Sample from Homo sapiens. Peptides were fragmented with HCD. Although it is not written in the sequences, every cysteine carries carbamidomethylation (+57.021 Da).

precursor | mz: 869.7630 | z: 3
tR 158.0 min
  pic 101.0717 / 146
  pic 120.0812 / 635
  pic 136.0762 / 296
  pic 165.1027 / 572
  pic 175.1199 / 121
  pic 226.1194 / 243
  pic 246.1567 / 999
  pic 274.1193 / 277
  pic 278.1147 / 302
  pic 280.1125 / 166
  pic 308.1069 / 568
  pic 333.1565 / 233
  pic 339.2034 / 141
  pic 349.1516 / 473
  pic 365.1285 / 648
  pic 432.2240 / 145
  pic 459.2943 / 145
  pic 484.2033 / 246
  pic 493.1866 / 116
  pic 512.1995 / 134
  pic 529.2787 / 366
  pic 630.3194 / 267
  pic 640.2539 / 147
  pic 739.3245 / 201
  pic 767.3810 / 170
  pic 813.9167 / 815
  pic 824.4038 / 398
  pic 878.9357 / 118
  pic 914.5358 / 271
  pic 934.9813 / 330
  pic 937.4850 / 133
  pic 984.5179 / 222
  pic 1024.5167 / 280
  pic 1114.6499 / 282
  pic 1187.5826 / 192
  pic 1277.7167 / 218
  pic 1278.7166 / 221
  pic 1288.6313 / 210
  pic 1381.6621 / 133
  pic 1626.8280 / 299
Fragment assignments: y1 = 175.1199, y2 = 246.1567, y4 = 432.2240, y5 = 529.2787, y6 = 630.3194, y7 = 767.3810, y8 = 824.4038, y9 = 937.4850, y10 = 1024.5167, y11 = 1187.5826, y12 = 1288.6313, y15 = 1626.8280, y15^2 = 813.9167, y17^2 = 934.9813, y18^2 = 984.5179, b2 = 308.1069, b3 = 365.1285, b4 = 512.1995, b5 = 640.2539, b6 = 739.3245, a2 = 280.1125, a4 = 484.2033, internal PQ = 226.1194, internal GFQ = 333.1565, internal PQL = 339.2034, internal CGFQ = 493.1866, Imm-Q = 101.0717, Imm-F = 120.0812, Imm-Y = 136.0762
Best hit: FCGFQVLEPQLTYSIGHTPADAR (confidence 99%)
Mods: only the fixed ones | Molecular formula: C117H175N31O35S | Precursor error: +3.2 ppm | Matched intensity: 75% | Protein's organism: Homo sapiens | Residues whose order the peaks leave open: F1-C2, L7-E8, P9-L11, A20-D21